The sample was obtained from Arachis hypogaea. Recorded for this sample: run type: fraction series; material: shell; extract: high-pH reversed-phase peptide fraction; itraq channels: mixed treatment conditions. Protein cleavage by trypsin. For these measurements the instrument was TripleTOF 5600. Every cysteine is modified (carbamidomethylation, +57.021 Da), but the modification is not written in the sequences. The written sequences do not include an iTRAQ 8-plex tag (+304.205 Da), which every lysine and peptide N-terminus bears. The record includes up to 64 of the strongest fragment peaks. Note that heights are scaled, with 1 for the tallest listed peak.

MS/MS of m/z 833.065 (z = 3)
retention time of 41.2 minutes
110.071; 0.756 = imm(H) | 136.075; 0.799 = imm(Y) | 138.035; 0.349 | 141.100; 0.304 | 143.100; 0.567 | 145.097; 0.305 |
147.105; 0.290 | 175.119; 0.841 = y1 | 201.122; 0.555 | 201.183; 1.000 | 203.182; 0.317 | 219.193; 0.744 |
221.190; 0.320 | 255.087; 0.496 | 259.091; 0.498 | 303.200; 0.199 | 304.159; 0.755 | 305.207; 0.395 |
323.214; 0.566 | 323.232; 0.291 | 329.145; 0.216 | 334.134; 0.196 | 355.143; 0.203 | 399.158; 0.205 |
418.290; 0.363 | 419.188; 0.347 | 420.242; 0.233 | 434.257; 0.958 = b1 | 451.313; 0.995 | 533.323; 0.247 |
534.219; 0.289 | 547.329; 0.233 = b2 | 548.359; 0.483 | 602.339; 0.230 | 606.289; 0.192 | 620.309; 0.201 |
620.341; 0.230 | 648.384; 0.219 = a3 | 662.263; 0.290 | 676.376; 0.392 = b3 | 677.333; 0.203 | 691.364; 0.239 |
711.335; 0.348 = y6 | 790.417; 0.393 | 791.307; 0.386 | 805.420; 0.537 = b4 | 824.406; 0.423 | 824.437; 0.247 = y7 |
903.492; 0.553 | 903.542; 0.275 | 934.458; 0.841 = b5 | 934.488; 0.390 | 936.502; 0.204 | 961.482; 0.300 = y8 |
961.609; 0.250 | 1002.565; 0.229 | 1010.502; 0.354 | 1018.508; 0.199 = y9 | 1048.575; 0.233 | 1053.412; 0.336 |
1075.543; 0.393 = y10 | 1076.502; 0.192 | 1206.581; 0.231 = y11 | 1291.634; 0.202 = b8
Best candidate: ELEEEIEN[Deamidated]MGGHLNAYTSR
How sure: moderate, 80%
Competing matches: ELEEEIENMGGHLNAYTSR isolated at M+1 (very weak, 15%)